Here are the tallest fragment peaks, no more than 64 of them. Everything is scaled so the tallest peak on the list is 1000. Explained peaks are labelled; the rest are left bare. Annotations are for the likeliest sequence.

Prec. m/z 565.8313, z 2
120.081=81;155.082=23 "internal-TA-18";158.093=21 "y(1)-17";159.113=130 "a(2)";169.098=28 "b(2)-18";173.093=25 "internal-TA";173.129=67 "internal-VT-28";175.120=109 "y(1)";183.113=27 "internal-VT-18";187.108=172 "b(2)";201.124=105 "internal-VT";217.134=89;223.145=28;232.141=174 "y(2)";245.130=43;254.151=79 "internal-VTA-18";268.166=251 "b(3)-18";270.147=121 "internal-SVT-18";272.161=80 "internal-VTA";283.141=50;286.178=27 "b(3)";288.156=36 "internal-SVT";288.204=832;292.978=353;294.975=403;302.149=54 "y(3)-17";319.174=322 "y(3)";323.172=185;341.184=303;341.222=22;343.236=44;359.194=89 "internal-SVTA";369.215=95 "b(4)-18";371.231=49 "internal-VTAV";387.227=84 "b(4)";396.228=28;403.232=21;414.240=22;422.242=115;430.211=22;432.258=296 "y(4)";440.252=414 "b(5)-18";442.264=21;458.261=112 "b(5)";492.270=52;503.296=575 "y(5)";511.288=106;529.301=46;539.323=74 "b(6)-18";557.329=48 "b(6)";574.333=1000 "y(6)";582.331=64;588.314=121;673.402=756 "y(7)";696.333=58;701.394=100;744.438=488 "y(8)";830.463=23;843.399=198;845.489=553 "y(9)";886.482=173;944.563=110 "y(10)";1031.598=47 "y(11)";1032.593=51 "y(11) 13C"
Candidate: VSVTAVAALSGR
ID confidence: 0.99
Molecular formula: C48H87N15O16
Calculated mass: 1129.6455 Da
Organism: Homo sapiens
Precursor neutral mass: 1129.648 Da
Order not fixed by the main ion series: none

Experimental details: In terms of species, the sample is from Homo sapiens. The digestion used trypsin. Note that fragmentation was by HCD.